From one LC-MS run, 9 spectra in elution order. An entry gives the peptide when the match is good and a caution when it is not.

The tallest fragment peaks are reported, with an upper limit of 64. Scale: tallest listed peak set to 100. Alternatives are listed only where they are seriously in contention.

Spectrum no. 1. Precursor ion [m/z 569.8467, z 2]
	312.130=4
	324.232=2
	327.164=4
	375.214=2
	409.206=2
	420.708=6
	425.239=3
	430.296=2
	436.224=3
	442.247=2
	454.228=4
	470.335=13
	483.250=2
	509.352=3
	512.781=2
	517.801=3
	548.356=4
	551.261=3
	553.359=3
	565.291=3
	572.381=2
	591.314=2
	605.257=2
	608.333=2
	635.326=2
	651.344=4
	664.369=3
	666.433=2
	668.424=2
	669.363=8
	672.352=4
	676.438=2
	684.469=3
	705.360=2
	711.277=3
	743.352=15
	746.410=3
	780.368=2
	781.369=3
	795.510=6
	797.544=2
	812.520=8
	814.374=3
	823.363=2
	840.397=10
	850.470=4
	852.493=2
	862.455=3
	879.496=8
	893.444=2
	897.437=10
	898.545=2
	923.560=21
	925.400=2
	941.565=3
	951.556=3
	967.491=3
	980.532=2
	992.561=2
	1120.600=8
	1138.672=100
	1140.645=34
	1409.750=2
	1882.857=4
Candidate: S(-h2o)KEQLTPLIK
Match probability: 65%
Runners-up: SKE(-h2o)QLTPLIK (confidence 25%)
Localization is not certain.
Protein's organism: Homo sapiens
Neutral mass: 1137.679 Da
Peaks accounted for, taking the likeliest candidate: b3 = 327.164 | y4 = 470.335 | b6-H2O = 651.344 | b6 = 669.363 | y6 = 684.469 | y7-NH3 = 795.510 | y7 = 812.520 | b8-NH3 = 862.455 | b8 = 879.496 | y8-H2O = 923.560 | y8 = 941.565 | b9 = 992.561

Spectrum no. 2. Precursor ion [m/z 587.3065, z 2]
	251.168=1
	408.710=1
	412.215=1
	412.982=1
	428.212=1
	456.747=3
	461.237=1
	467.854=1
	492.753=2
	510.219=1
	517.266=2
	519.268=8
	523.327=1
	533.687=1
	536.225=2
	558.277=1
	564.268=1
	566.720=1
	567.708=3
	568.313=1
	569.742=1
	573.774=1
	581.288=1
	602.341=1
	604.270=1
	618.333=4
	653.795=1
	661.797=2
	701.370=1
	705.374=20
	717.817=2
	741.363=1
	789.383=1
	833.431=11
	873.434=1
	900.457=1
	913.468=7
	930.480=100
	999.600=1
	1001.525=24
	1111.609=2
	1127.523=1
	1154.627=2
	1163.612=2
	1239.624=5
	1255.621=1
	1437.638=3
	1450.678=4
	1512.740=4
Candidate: TAAPQSVC(cam)ALR
Match probability: 99%
Explained intensity: 74%
Protein's organism: Homo sapiens
Neutral mass: 1172.598 Da
Peaks accounted for: y7-NH3 2+ = 408.710 | y8-H2O 2+ = 456.747 | y9-NH3 2+ = 492.753 | y4 = 519.268 | y5 = 618.333 | y6 = 705.374 | y7 = 833.431 | y8-NH3 = 913.468 | y8 = 930.480 | y9 = 1001.525

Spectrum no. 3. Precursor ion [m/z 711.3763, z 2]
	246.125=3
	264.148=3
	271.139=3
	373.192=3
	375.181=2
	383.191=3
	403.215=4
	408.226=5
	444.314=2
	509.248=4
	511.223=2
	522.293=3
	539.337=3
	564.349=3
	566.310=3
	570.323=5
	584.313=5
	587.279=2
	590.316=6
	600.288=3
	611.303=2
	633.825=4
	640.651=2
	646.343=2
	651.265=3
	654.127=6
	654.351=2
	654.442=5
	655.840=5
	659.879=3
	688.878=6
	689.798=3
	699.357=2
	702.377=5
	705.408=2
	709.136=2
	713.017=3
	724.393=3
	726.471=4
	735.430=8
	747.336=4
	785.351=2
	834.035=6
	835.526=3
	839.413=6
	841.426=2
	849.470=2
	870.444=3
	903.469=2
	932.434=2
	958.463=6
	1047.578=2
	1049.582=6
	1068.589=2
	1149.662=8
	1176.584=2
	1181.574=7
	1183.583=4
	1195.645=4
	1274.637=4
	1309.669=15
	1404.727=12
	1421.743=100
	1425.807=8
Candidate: not identified
Neutral mass: 1420.738 Da

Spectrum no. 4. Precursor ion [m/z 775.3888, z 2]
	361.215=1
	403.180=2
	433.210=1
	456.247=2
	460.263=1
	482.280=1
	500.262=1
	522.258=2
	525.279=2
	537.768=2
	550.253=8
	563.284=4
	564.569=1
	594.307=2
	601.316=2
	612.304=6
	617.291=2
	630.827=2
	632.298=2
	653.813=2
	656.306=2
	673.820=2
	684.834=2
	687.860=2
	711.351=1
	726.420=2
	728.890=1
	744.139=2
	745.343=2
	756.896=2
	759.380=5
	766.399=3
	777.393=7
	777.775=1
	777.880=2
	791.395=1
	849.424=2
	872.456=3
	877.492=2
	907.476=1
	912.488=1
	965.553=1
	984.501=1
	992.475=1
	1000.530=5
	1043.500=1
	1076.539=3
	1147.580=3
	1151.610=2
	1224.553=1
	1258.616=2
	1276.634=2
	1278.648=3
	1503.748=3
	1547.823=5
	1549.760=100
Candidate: SK(cm)EFQLFSSPHGK
Match probability: 70%
Runners-up: another sequence or form (confidence 30%)
Neutral mass: 1548.763 Da
Peaks accounted for: b3 = 403.180 | a4 = 522.258 | y5 = 525.279 | b4 = 550.253 | y6-H2O = 594.307 | y6 = 612.304 | b11 2+ = 673.820 | y7 = 759.380 | b6 = 791.395 | y8 = 872.456 | y9 = 1000.530 | y10 = 1147.580 | y11-H2O = 1258.616 | y11 = 1276.634 | prec = 1549.760

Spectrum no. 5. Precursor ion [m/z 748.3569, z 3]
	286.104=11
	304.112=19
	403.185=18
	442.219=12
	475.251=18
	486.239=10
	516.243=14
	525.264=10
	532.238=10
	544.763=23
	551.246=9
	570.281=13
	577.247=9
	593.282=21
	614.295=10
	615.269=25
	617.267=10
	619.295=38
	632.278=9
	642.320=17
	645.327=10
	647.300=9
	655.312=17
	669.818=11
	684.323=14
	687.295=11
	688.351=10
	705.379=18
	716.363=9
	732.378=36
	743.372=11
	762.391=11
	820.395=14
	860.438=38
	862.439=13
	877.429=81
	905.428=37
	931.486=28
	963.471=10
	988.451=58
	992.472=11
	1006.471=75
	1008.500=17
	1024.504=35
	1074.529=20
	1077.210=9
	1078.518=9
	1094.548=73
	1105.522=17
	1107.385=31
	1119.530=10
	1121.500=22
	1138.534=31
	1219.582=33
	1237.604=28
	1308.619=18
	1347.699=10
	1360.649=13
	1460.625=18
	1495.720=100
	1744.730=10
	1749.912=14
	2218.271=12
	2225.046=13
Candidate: LYH(cam)SEAFTVNFGDTEEAKK
Match probability: 25%
Runners-up: LYHSE(cam)AFTVNFGDTEEAKK (confidence 10%); another sequence or form (confidence 65%)
Localization is not certain.
Neutral mass: 2242.049 Da
Peaks accounted for, taking the likeliest candidate: y11 2+ = 619.295 | y12 2+ = 669.818 | y6-NH3 = 688.351 | y6 = 705.379 | y13 2+ = 743.372 | y7 = 820.395 | y8 = 877.429 | b7 = 905.428 | b8-H2O = 988.451 | b8 = 1006.471 | y9 = 1024.504 | b9 = 1105.522 | y10-NH3 = 1121.500 | y10 = 1138.534 | b10 = 1219.582 | y11 = 1237.604

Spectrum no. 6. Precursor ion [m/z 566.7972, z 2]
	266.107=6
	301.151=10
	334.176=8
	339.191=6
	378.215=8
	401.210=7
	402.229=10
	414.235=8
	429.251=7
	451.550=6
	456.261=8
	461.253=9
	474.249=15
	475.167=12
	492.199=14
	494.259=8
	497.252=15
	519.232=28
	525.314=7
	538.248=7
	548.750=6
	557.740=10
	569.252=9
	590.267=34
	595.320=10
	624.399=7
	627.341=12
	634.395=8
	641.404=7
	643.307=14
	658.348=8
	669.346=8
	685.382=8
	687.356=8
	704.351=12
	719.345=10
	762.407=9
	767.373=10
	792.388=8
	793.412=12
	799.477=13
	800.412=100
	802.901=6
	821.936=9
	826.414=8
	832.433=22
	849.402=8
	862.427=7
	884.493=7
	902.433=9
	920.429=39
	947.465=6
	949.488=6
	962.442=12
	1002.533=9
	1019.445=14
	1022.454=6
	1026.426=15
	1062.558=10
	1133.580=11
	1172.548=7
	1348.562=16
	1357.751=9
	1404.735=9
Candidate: NSVIKVPMMN
Match probability: 35%
Runners-up: another sequence or form (confidence 65%)
Neutral mass: 1131.580 Da
Peaks accounted for: b3 = 301.151 | b4 = 414.235 | y4-NH3 = 475.167 | y4 = 492.199 | b6 = 641.404 | y6 = 719.345 | y7 = 832.433

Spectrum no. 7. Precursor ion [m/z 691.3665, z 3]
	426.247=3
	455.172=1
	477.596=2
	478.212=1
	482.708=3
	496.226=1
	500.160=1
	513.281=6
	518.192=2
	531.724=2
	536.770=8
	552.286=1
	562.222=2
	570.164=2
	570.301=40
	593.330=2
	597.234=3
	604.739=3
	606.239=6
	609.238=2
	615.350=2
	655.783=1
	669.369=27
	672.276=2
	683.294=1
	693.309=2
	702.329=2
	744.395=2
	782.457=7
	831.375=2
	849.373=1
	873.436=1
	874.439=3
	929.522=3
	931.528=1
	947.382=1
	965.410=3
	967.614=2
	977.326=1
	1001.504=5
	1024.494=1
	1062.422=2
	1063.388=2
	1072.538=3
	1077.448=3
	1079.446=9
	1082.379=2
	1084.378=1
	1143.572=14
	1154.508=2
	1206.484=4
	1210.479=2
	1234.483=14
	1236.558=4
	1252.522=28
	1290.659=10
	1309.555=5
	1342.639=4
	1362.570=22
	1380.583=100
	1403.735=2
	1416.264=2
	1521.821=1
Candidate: KLLEMEEQAAFLVGSAT(-h2o)PR
Match probability: 75%
Runners-up: KLLEMEEQAAFLVGS(-h2o)ATPR (confidence 10%); another sequence or form (confidence 15%)
Localization is not certain.
Protein's organism: Homo sapiens
Neutral mass: 2071.078 Da
Peaks accounted for, taking the likeliest candidate: y4 = 426.247 | y5 = 513.281 | MEEQ internal = 518.192 | b9 2+ = 536.770 | y6-H2O = 552.286 | y6 = 570.301 | b5 = 615.350 | y7 = 669.369 | b6 = 744.395 | y8 = 782.457 | b7 = 873.436 | y9 = 929.522 | b8 = 1001.504 | b9 = 1072.538 | b10 = 1143.572 | b11 = 1290.659 | b12 = 1403.735

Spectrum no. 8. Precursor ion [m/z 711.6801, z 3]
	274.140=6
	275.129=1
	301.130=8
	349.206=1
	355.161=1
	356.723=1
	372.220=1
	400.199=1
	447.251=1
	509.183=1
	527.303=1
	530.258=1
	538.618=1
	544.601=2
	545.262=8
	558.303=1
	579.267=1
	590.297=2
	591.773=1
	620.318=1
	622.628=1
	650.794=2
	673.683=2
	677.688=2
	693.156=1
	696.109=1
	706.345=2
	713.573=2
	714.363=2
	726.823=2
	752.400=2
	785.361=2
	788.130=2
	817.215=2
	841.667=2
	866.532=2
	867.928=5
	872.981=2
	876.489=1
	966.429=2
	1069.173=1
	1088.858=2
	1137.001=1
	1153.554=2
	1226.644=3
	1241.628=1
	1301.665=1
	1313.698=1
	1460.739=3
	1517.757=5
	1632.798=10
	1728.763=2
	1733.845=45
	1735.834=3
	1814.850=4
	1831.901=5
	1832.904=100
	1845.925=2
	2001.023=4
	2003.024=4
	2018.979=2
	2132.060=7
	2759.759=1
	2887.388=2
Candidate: (cam)-GWVTDGFSSLKDYWSTVK
Match probability: 35%
Runners-up: another sequence or form (confidence 65%)
Neutral mass: 2132.018 Da
Peaks accounted for: b2 = 301.130 | b3 = 400.199 | y10 = 1226.644 | y11 = 1313.698 | y12 = 1460.739 | y13 = 1517.757 | y14 = 1632.798 | y15 = 1733.845 | y16 = 1832.904 | y17 = 2018.979

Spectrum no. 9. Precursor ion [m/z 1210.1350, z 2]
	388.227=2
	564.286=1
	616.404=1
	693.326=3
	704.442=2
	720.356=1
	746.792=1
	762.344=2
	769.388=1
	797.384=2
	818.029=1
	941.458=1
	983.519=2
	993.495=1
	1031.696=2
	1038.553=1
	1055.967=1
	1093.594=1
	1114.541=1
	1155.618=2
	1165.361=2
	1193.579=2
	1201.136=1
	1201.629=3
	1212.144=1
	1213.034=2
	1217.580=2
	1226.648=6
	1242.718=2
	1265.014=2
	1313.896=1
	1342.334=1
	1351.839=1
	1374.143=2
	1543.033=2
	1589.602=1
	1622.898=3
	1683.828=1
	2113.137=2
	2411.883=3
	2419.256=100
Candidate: STNIFFSPVSIATAFAM(ox)LSLGTK
Match probability: 60%
Runners-up: another sequence or form (confidence 40%)
Neutral mass: 2418.255 Da
Peaks accounted for: b6-NH3 = 693.326 | a7 = 769.388 | b7 = 797.384 | y9 = 983.519 | b9 = 993.495 | y11 = 1155.618 | prec-H2O 2+ = 1201.136 | prec-NH3 2+ = 1201.629 | y12 = 1226.648 | y16 = 1622.898 | prec = 2419.256

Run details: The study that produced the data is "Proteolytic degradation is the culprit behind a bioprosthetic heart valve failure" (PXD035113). Sample species: Homo sapiens. Digestion: trypsin. The instrument used was maXis.